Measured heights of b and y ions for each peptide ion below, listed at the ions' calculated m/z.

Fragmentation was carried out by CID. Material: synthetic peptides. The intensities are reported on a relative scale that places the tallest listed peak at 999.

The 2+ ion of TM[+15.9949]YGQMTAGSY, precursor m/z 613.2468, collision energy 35
182.081,297 (y1)
249.090,121 (b2)
269.113,226 (y2)
326.135,286 (y3)
397.172,296 (y4)
412.154,189 (b3)
469.175,71 (b4)
498.219,809 (y5)
597.234,999 (b5)
629.260,700 (y6)
728.274,685 (b6)
757.319,189 (y7)
814.340,151 (y8)
829.322,748 (b7)
900.359,554 (b8)
957.380,238 (b9)
977.403,42 (y9)
1044.412,683 (b10)
1124.439,2 (y10)

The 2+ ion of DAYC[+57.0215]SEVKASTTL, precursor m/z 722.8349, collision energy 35
233.150,196 (y2)
334.197,173 (y3)
350.135,138 (b3)
360.219,10 (y7^2+)
421.229,66 (y4)
468.256,61 (y9^2+)
477.205,94 (b8^2+)
492.266,157 (y5)
510.165,175 (b4)
512.724,37 (b9^2+)
548.271,174 (y10^2+)
556.240,189 (b10^2+)
606.764,168 (b11^2+)
620.361,999 (y6)
629.803,804 (y11^2+)
657.288,674 (b12^2+)
665.321,478 (y12^2+)
719.430,1 (y7)
726.240,45 (b6)
825.308,783 (b7)
848.472,215 (y8)
935.504,535 (y9)
953.403,167 (b8)
1024.440,365 (b9)
1095.535,386 (y10)
1111.472,536 (b10)
1212.520,557 (b11)
1258.598,13 (y11)
1313.568,28 (b12)

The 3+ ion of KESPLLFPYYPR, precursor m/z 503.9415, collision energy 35
173.092,1 (b3^2+)
175.119,4 (y1)
218.121,1 (y3^2+)
258.145,2 (b2)
272.172,6 (y2)
278.160,2 (b5^2+)
299.653,1 (y4^2+)
334.703,35 (b6^2+)
345.177,4 (b3)
348.179,999 (y5^2+)
408.237,356 (b7^2+)
421.713,258 (y6^2+)
435.235,41 (y3)
442.230,3 (b4)
456.763,31 (b8^2+)
478.255,11 (y7^2+)
534.797,1 (y8^2+)
538.295,15 (b9^2+)
555.314,45 (b5)
583.324,2 (y9^2+)
598.298,54 (y4)
619.826,11 (b10^2+)
626.840,1 (y10^2+)
668.353,360 (b11^2+)
668.398,360 (b6)
691.361,3 (y11^2+)
695.351,477 (y5)
815.466,316 (b7)
842.420,24 (y6)
955.504,1 (y7)
1075.582,1 (b9)

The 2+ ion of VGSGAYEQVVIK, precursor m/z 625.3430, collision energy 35
244.129,29 (b3)
260.197,128 (y2)
301.151,15 (b4)
359.265,152 (y3)
372.188,110 (b5)
439.753,27 (y7^2+)
458.334,104 (y4)
475.271,28 (y8^2+)
535.251,83 (b6)
547.298,317 (y10^2+)
575.809,147 (y11^2+)
586.392,187 (y5)
664.294,48 (b7)
715.435,500 (y6)
792.352,45 (b8)
878.498,999 (y7)
891.421,120 (b9)
949.535,178 (y8)
990.489,188 (b10)
1006.557,183 (y9)
1093.589,90 (y10)
1103.573,214 (b11)
1150.610,79 (y11)

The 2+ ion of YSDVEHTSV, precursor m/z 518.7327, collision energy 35
205.118,65 (y2)
251.103,381 (b2)
286.637,1 (y5^2+)
306.166,35 (y3)
336.172,1 (y6^2+)
366.130,181 (b3)
366.153,181 (b6^2+)
416.677,25 (b7^2+)
437.201,231 (y8^2+)
443.225,201 (y4)
460.193,323 (b8^2+)
465.198,148 (b4)
572.267,290 (y5)
594.241,57 (b5)
671.336,221 (y6)
731.299,118 (b6)
786.363,999 (y7)
832.347,101 (b7)
873.395,238 (y8)
919.379,211 (b8)

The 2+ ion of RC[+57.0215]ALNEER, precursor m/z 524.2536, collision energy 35
175.119,242 (y1)
251.134,18 (b4^2+)
274.127,12 (y4^2+)
304.162,852 (y2)
308.155,5 (b5^2+)
317.139,21 (b2)
372.677,24 (b6^2+)
388.176,47 (b3)
433.204,29 (y3)
437.198,38 (b7^2+)
501.260,685 (b4)
547.247,28 (y4)
615.303,126 (b5)
660.331,57 (y5)
731.368,79 (y6)
744.346,999 (b6)
873.388,426 (b7)
891.399,170 (y7)

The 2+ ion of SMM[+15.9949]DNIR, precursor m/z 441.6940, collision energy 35
175.119,64 (y1)
219.080,211 (b2)
259.140,31 (y4^2+)
288.203,36 (y2)
332.658,226 (y5^2+)
366.115,24 (b3)
398.178,128 (y6^2+)
402.246,54 (y3)
481.142,27 (b4)
517.273,212 (y4)
595.185,17 (b5)
664.308,999 (y5)
708.269,34 (b6)
795.349,4 (y6)

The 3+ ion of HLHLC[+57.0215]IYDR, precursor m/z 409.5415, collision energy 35
126.079,1 (b2^2+)
175.119,247 (y1)
194.608,46 (b3^2+)
227.108,50 (y3^2+)
251.150,288 (b2)
283.650,34 (y4^2+)
290.146,107 (y2)
331.166,636 (b5^2+)
363.666,211 (y5^2+)
388.209,688 (b3)
420.208,323 (y6^2+)
453.209,989 (y3)
469.239,57 (b7^2+)
488.737,88 (y7^2+)
501.293,233 (b4)
526.753,219 (b8^2+)
545.279,257 (y8^2+)
566.293,999 (y4)
661.324,178 (b5)
726.324,370 (y5)
774.408,48 (b6)
839.408,56 (y6)
937.471,2 (b7)